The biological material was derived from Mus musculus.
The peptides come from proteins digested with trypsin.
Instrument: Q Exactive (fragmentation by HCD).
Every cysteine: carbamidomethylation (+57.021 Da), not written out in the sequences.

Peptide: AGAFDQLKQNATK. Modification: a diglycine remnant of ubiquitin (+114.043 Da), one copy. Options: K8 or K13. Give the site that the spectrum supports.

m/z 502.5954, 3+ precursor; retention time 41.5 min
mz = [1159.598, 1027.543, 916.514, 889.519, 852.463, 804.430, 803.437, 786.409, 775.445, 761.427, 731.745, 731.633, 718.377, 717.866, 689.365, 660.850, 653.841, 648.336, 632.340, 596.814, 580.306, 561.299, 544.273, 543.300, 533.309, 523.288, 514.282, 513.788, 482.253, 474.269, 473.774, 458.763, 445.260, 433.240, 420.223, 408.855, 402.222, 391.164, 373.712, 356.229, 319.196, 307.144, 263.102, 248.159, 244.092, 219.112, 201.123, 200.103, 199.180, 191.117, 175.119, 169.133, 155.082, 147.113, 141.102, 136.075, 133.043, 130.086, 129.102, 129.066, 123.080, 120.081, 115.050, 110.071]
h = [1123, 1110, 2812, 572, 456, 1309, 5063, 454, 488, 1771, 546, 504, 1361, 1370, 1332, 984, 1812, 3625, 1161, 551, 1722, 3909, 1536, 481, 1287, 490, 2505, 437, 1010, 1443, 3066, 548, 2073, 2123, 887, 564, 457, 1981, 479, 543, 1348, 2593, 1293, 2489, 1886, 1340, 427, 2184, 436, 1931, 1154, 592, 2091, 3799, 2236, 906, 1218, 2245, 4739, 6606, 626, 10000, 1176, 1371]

Localized to K8: AGAFDQLK[GG]QNATK. The ions y1 at 147.113, y2 at 248.159 and y5 at 561.299 fit K8 and not K13.

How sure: near certain, 99%
Peak identities:
m/z 120.081: F immonium
m/z 129.066: b2
m/z 803.437: y6
m/z 129.102: y1-H2O
m/z 561.299: y5
m/z 147.113: y1
m/z 916.514: y7
m/z 514.282: y8-NH3 2+
m/z 248.159: y2
m/z 130.086: y1-NH3
m/z 200.103: b3
m/z 433.240: y4
m/z 391.164: internal FDQ
m/z 191.117: internal AF-CO
m/z 244.092: internal DQ
m/z 653.841: y10 2+
m/z 580.306: y9 2+
m/z 544.273: y5-NH3
m/z 717.866: y12 2+
m/z 319.196: y3
m/z 219.112: internal AF
m/z 689.365: y11 2+
m/z 263.102: internal FD
m/z 1159.598: y9
m/z 1027.543: y8-NH3
m/z 458.763: y7 2+
m/z 356.229: internal LK[GG]
m/z 402.222: y6 2+
m/z 786.409: y6-NH3
m/z 513.788: y8-H2O 2+